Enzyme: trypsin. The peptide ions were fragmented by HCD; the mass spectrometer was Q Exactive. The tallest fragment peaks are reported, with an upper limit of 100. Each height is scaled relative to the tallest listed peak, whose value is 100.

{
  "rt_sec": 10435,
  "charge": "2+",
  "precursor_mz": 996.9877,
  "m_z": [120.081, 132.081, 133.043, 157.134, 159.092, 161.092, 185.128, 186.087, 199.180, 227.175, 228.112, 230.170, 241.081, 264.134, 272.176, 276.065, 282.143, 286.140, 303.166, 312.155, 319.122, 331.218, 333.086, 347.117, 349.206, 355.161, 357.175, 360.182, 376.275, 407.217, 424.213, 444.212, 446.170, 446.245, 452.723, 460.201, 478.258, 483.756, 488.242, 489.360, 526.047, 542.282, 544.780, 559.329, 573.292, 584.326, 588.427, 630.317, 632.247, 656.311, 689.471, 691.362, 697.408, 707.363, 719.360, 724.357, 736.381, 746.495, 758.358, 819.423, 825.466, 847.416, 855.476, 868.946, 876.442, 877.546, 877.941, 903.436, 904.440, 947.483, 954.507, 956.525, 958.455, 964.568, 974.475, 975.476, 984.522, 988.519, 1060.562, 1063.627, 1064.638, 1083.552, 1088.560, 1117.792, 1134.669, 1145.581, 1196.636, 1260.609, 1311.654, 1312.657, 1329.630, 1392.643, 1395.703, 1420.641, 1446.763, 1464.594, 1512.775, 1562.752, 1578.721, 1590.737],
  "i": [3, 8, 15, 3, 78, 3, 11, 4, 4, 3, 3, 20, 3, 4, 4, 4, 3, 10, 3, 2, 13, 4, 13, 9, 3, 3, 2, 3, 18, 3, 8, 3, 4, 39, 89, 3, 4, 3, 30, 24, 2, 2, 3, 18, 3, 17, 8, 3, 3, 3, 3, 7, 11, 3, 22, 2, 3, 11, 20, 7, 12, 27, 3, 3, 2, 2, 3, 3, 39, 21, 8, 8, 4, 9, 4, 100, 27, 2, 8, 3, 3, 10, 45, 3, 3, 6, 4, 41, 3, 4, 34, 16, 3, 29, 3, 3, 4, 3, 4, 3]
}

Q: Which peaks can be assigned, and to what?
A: y2+ at 161.09 | b1+ at 331.22 | b2+ at 446.25 | b3+ at 559.33 | b4+ at 719.36 | b5+ at 847.42 | b6+ at 904.44 | b7+ at 975.48 | b8+ at 1088.56 | b9+ at 1145.58 | b10+ at 1260.61 | b11+ at 1420.64 | b7-NH3+ at 958.46 | a4+ at 691.36 | a5+ at 819.42 | a6+ at 876.44 | a7+ at 947.48 | a8+ at 1060.56 | a11+ at 1392.64 | int AL-CO at 157.13 | int AL at 185.13 | int QG at 186.09 | int LL-CO at 199.18 | int LL at 227.18 | int DC(cam) at 276.07 | int LGD at 286.14 | int C(cam)W-CO at 319.12 | int GDC(cam) at 333.09 | int C(cam)W at 347.12 | int ALGD at 357.18 | int LGDC(cam) at 446.17 | int C(cam)WL at 460.20 | C(cam) immonium at 133.04 | W immonium at 159.09 | cleaved tag at 230.17

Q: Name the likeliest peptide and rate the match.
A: (tmt)-TDIC(cam)QGALGDC(cam)WLLAA (confident)